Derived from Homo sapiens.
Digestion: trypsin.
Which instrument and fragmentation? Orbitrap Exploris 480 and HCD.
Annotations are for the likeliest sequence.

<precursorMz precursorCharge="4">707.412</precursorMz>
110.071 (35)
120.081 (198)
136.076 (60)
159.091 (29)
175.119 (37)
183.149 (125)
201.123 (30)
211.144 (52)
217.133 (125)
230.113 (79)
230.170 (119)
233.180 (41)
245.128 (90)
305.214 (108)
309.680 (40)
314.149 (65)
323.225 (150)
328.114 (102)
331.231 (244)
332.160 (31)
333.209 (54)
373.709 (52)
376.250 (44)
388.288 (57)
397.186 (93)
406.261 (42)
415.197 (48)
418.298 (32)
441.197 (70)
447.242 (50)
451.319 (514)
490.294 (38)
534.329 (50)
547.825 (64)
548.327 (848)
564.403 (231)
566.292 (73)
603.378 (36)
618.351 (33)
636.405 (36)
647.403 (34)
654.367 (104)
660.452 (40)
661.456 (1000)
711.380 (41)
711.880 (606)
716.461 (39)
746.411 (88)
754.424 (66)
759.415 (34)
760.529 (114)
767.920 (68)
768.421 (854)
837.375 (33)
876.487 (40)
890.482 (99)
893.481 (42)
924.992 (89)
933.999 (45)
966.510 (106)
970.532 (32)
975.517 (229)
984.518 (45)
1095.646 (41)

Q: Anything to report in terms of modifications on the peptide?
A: Yes, record a TMTpro tag on the N-terminus, carbamidomethylation on C2, a TMTpro tag on K4 and a TMTpro tag on K17.

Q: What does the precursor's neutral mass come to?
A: Take the m/z, subtract 1.00728, multiply what remains by 4, and you get 2825.619 Da.

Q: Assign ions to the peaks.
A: 661.456 y3, 768.421 b8++, 548.327 b4++, 711.880 b7++, 451.319 y1, 331.231 y3++, 564.403 y2, 975.517 b12-H2O++, 120.081 F immonium, 217.133 internal PF-CO, 183.149 internal LP-CO, 760.529 y4, 305.214 cleaved tag, 654.367 b6++, 328.114 internal PDD, 890.482 b10++, 245.128 internal PF, 924.992 b11-H2O++, 566.292 b2, 441.197 internal PDDL, 314.149 internal PFS-H2O, 211.144 internal LP, 933.999 b11++, 984.518 b12++, 406.261 b1, 1095.646 b4, 759.415 b8-H2O++, 332.160 internal PFS, 201.123 internal TV

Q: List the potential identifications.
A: [TMTpro]-TC[Carbamidomethyl]PK[TMTpro]PDDLPFSTVVPLK[TMTpro]
Confidence: 99%
Also possible: none in contention

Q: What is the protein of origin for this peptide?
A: Beta-2-glycoprotein 1 (APOH, P02749), residues 22 to 38.

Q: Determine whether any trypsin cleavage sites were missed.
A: No, none.